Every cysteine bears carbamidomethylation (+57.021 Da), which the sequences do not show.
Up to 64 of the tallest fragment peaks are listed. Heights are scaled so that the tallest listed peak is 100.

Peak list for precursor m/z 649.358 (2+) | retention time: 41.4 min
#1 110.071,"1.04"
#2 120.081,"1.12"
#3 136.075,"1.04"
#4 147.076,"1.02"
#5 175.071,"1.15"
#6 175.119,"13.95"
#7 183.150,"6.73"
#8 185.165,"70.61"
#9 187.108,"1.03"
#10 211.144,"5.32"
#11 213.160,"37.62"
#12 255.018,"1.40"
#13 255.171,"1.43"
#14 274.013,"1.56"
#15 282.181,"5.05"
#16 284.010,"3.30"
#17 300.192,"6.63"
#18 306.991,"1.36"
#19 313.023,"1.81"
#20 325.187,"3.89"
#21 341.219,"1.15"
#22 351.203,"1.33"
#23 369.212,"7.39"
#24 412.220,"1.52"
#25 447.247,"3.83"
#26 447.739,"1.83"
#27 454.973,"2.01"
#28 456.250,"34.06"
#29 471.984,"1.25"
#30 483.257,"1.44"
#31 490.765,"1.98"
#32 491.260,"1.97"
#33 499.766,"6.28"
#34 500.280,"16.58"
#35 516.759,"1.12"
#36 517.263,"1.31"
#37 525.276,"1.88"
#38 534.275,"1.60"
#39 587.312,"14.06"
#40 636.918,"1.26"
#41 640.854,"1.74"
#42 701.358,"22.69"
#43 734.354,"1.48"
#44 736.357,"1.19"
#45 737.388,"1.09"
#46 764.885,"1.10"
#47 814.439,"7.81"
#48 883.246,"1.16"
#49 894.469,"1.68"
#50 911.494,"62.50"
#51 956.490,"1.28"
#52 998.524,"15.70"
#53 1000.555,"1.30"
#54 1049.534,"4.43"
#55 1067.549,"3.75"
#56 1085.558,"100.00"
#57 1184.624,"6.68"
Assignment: IVSSPLNSPLDR (prob. 99%)
Formula: C56H96N16O19 | Calculated monoisotopic mass: 1296.7038 Da | Organism: Homo sapiens | Order not shown by the fragments: P9-D11
Fragment assignments: internal-SS-CO = 147.076, internal-SS = 175.071, y1 = 175.119, internal-PL-CO = 183.150, a2 = 185.165, internal-VS = 187.108, internal-PL = 211.144, b2 = 213.160, b3-H2O = 282.181, b3 = 300.192, internal-PLN = 325.187, b4-H2O = 369.212, internal-SPLN = 412.220, y8-H2O^2+ = 447.247, y8-NH3^2+ = 447.739, y8^2+ = 456.250, y4-NH3 = 483.257, y9-H2O^2+ = 490.765, y9^2+ = 499.766, y4 = 500.280, y10-H2O^2+ = 534.275, y5 = 587.312, y6 = 701.358, y7 = 814.439, y8-NH3 = 894.469, y8 = 911.494, y9 = 998.524, y10-H2O = 1067.549, y10 = 1085.558, y11 = 1184.624

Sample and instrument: Sample organism: Homo sapiens. Fragmentation was done with HCD.